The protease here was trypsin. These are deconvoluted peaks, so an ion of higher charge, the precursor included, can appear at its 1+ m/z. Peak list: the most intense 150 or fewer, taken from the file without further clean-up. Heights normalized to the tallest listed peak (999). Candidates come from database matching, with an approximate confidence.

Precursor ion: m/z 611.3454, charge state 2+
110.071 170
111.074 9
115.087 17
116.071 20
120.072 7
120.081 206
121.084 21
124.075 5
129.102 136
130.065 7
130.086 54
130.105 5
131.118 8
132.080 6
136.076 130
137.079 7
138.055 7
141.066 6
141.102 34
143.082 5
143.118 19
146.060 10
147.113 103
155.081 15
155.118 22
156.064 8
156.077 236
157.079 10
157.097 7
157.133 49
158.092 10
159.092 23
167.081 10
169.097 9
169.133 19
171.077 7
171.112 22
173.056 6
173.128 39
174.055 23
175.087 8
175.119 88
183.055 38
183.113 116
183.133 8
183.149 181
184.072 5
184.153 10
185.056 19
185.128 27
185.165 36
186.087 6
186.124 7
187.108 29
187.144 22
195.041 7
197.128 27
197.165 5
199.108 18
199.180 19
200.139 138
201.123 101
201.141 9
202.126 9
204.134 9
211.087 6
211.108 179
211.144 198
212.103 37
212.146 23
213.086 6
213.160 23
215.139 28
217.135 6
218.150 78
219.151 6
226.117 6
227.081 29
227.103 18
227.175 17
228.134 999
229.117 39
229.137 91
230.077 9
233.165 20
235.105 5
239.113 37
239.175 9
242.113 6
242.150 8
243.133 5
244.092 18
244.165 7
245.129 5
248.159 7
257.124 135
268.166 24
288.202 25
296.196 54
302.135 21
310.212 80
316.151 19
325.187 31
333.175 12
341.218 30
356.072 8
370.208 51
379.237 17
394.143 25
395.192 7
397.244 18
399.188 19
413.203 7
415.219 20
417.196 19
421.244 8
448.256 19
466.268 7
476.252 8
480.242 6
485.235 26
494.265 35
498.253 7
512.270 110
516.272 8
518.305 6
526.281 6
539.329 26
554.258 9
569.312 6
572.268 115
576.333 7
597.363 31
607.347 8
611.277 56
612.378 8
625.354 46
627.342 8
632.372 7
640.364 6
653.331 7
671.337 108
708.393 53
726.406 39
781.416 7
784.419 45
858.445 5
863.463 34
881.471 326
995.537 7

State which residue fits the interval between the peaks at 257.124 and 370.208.
The spacing of 113.084 matches leucine or isoleucine (L/I), whose residue mass is 113.084.

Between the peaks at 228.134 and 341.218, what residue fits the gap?
Difference 113.084, in line with leucine or isoleucine (L/I) (residue mass 113.084).

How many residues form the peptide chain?
Peptide length = 11 residues.

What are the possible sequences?
INIPLVSDLTH
Est. probability: 0.99

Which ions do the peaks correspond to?
228.134,b2
881.471,y8
156.077,y1
211.144,int. IP
183.149,int. IP-CO
211.108,b2-NH3
110.071,H immonium
200.139,a2
257.124,y2
572.268,y5
512.270,int. PLVSD
671.337,y6
201.123,int. DL-CO
229.137,b2 isotope
310.212,int. PLV
370.208,y3
625.354,int. PLVSDL
784.419,y7
229.117,int. DL
239.113,y2-H2O
185.165,int. LV-CO
863.463,y8-H2O
325.187,int. NIP
341.218,b3
187.108,int. VS
215.139,int. LT
197.128,int. LT-H2O
485.235,y4
212.146,int. IP isotope
213.160,int. LV
187.144,int. LT-CO
302.135,int. VSD
415.219,int. LVSD
316.151,int. SDL
417.196,int. SDLT
397.244,int. PLVS
157.079,y1 isotope
184.153,int. IP-CO isotope
201.141,a2 isotope
202.126,int. DL-CO isotope
169.097,int. VS-H2O
554.258,y5-H2O
111.074,H immonium isotope
421.244,b4-NH3
653.331,y6-H2O

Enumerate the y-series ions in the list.
y1, y2, y3, y4, y5, y6, y7 and y8.

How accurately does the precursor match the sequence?
The m/z should be 611.3455 in theory, so the error is -0.2 ppm.

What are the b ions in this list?
b2 and b3.

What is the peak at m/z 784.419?
Identity of m/z 784.419: y7 - the last 7 residues (LVSDLTH), charge 1+.